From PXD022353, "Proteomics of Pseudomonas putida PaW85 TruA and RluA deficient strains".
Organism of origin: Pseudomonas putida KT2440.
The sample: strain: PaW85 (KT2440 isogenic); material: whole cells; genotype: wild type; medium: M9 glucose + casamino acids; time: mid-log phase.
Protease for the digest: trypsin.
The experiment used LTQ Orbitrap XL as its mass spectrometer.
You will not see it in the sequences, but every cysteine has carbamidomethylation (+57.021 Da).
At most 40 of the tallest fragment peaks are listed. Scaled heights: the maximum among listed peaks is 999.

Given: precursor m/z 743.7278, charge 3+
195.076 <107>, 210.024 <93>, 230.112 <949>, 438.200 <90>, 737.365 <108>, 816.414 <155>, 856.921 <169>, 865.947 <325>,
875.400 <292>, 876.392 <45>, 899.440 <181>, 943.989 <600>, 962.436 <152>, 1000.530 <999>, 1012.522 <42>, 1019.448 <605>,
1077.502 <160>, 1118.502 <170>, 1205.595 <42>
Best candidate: TQLGVVNAQLKDFQQQQQR
Confidence: 90%
Formula: C95H157N31O31 | Mass error: -2.1 ppm | Matched intensity: 61% | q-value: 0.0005 | Precursor neutral mass: 2228.162 Da | Order not fixed by the main ion series: T1-Q2, G4-V5, N7-L10, D12-R19
Fragment annotation:
- 1077.502: y8
- 1205.595: y9
- 816.414: y13++
- 865.947: y14++
- 943.989: y16++
- 1000.530: y17++
- 230.112: b2